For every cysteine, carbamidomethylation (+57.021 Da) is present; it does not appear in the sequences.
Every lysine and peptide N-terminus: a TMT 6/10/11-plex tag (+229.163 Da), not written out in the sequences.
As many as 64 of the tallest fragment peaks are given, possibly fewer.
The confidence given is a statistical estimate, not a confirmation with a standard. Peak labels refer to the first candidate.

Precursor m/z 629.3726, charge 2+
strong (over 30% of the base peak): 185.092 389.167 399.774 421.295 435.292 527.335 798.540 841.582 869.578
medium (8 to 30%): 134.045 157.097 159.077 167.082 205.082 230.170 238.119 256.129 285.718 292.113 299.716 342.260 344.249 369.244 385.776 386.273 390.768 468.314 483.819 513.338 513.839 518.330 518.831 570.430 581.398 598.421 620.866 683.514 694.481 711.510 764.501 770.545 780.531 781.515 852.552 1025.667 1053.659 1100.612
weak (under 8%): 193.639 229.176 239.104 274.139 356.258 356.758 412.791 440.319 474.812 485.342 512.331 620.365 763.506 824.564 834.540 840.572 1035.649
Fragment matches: 841.582 -> a6; 869.578 -> b6; 435.292 -> b6++; 389.167 -> y4; 399.774 -> b5++; 527.335 -> b8++; 185.092 -> internal PS; 798.540 -> b5; 157.097 -> internal PS-CO; 483.819 -> b7++; 781.515 -> b5-NH3; 518.831 -> b8-H2O++ 13C; 238.119 -> internal SAP-H2O; 386.273 -> b1; 292.113 -> y3; 205.082 -> y2; 518.330 -> b8-H2O++; 581.398 -> b3-NH3; 468.314 -> b2-NH3; 598.421 -> b3; 694.481 -> b4-NH3; 167.082 -> internal PS-H2O; 256.129 -> internal SAP; 159.077 -> internal SA; 1025.667 -> a8; 683.514 -> a4; 134.045 -> y1; 770.545 -> a5; 852.552 -> b6-NH3; 780.531 -> b5-H2O; 390.768 -> b5-H2O++; 711.510 -> b4; 570.430 -> a3; 230.170 -> intact tag; 1053.659 -> b8; 1035.649 -> b8-H2O; 620.365 -> precursor-H2O++; 485.342 -> b2; 474.812 -> b7-H2O++
Top hit: RVIISAPSAD
Assignment confidence: 99%
Mods: only the fixed ones; Chemical formula: C52[13C]4H97N14[15N]O17; Error: +1.2 ppm; Intensity explained: 78%; Cleavages seen: 9 of 9; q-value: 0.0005; Taxon: Homo sapiens; Measured neutral mass: 1256.731 Da; Residues the ladder does not order: none

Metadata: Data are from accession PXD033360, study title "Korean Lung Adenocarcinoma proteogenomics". The sample comes from Homo sapiens. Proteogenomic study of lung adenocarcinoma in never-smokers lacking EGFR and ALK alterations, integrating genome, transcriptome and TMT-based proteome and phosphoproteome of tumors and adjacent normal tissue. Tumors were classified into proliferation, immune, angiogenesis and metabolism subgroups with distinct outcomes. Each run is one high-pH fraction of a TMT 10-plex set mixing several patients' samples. Conditions of this sample: material: lung tissue; clinical group: never-smoker lung adenocarcinoma without EGFR or ALK alteration; extract: tryptic peptides, high-pH reversed-phase fraction, global proteome; fraction: 21. Proteolysis: trypsin. The mass spectrometer used was Q Exactive, with HCD as the fragmentation method.